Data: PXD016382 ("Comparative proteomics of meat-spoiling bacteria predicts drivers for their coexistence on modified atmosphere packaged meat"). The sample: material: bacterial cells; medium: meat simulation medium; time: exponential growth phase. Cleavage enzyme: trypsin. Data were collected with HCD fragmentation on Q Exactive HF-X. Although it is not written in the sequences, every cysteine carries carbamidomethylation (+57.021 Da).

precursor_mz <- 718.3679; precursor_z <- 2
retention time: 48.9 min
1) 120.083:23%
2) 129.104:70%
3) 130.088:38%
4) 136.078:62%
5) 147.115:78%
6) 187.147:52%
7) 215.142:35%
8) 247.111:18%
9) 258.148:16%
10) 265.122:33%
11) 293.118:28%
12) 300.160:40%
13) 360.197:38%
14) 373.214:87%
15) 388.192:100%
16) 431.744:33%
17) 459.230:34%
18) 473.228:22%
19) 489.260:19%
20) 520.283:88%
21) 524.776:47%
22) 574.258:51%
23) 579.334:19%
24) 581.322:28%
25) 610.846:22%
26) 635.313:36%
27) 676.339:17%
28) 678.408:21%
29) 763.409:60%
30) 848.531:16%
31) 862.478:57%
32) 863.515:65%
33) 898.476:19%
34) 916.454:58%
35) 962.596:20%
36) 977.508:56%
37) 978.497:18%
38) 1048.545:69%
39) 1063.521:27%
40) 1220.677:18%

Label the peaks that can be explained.
y1+ (147.115), y3+ (373.214), y4+ (520.283), y5+ (635.313), y6+ (763.409), y7+ (862.478), y7++ (431.744), y8+ (977.508), y8++ (489.260), y9+ (1048.545), y9++ (524.776), y10++ (581.322), b3+ (388.192), b4+ (459.230), b5+ (574.258), b8+ (916.454), b9+ (1063.521), y1-H2O+ (129.104), y1-NH3+ (130.088), y2-H2O+ (258.148), a2+ (247.111), a3+ (360.197), IAD internal (300.160), imm. F (120.083), imm. Y (136.078)

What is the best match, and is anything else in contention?
[-17.0265]-QYIADVKDFPEK, 0.99
Another precursor seems to contribute: TLEEVGKVFGVTR, 2+, precursor 717.91. Ions: b2+ (215.142), b4+ (473.228), y5+ (579.334), y6+ (678.408), y9+ (962.596), y11+ (1220.677)